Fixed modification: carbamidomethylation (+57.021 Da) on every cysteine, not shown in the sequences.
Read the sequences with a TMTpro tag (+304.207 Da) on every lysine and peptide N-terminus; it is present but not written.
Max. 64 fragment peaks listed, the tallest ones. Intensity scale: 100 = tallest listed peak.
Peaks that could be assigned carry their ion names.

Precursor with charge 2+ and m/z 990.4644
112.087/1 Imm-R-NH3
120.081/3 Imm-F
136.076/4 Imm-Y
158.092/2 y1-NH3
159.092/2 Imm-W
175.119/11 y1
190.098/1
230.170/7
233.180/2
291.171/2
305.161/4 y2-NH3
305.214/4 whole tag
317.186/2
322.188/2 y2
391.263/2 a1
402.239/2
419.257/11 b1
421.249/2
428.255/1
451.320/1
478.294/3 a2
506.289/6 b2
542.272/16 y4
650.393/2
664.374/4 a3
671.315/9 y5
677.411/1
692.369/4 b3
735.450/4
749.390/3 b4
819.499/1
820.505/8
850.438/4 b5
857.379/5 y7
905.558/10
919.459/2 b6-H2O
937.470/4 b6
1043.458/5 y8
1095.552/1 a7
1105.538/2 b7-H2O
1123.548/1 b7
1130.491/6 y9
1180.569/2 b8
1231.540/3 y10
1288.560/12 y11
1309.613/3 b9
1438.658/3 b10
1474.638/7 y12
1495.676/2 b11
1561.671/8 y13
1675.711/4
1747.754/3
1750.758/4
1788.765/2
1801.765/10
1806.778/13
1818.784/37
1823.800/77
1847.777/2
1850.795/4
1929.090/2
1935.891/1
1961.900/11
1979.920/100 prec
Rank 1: NSWGTSWGEEGYFR (99%)
PTMs: only the fixed ones; Elemental formula: C84[13C]7H123N21[15N]2O27; Precursor mass error: +0.4 ppm; Share of listed intensity explained: 55%; Backbone bonds with an ion: 13 of 13; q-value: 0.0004; Order not shown by the fragments: none

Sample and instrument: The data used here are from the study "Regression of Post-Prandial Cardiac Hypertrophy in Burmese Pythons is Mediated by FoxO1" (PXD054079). The sample analysed here came from Python bivittatus. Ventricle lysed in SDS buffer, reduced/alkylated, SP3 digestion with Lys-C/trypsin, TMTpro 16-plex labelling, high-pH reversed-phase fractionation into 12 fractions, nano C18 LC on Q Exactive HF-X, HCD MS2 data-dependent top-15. Conditions of this sample: material: heart ventricle tissue; mixed: pooled feeding timepoints (TMT multiplex). The protease used was trypsin. MS instrument: Q Exactive HF-X. The software merged each recognised isotope cluster into one peak at charge 1.